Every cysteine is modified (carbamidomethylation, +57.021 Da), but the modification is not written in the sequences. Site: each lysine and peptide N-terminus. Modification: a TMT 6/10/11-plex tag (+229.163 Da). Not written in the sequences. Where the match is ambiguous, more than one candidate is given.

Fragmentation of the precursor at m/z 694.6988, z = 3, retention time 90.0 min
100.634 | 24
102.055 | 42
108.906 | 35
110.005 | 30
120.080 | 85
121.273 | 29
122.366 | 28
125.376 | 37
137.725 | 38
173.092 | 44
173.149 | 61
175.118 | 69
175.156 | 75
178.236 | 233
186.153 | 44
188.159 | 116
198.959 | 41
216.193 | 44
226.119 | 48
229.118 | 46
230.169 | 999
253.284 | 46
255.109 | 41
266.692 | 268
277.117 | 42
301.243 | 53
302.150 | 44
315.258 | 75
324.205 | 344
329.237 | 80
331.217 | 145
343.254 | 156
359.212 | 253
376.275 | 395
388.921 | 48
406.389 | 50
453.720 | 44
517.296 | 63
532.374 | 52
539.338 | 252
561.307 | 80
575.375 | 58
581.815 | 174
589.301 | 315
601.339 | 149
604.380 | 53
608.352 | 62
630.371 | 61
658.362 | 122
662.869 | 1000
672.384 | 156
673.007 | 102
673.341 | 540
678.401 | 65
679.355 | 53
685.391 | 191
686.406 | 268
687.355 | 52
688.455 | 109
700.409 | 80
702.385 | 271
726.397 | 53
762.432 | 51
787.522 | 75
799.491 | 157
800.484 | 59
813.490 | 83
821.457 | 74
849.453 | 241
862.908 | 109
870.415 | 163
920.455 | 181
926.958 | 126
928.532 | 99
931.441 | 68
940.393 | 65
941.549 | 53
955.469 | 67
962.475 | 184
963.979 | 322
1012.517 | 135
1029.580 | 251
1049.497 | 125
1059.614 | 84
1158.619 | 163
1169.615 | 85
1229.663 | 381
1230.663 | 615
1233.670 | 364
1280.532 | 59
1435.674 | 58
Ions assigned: imm(E) 102.055 | imm(F) 120.080 | cleaved tag 230.169 | y(2) 2+ 266.692 | a(1) 315.258 | y(3) 2+ 324.205 | b(1) 343.254 | y(1) 376.275 | y(7) 2+ 517.296 | y(2) 532.374 | y(8) 2+ 581.815 | y(3)-NH3 630.371 | b(4) 658.362 | y(4) 762.432 | y(13) 2+ 870.415 | b(6) 920.455 | b(7) 1049.497 | b(11) 1435.674
Call: LGEEFDEVTADDRK (confidence 0.99)
Mods: only the fixed ones
Formula: C84[13C]8H146N20[15N]2O32
Precursor error: +3.0 ppm
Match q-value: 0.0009
From protein: Cytosolic fatty-acid binding proteins domain-containing protein (FABP4, A0ABI7W7X0)
Neutral mass: 2081.075 Da
Residues the ladder does not order: G2-E4, F5-D6, V8-A10

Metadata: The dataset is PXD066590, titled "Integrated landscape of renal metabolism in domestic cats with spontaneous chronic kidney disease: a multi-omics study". Taxonomy: Felis catus. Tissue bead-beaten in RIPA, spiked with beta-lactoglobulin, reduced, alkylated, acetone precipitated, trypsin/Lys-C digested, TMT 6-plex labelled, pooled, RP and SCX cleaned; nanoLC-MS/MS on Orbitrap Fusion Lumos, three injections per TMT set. Experimental condition: material: kidney cortex. Proteins were cut into peptides with trypsin. For these measurements the instrument was Orbitrap Fusion Lumos.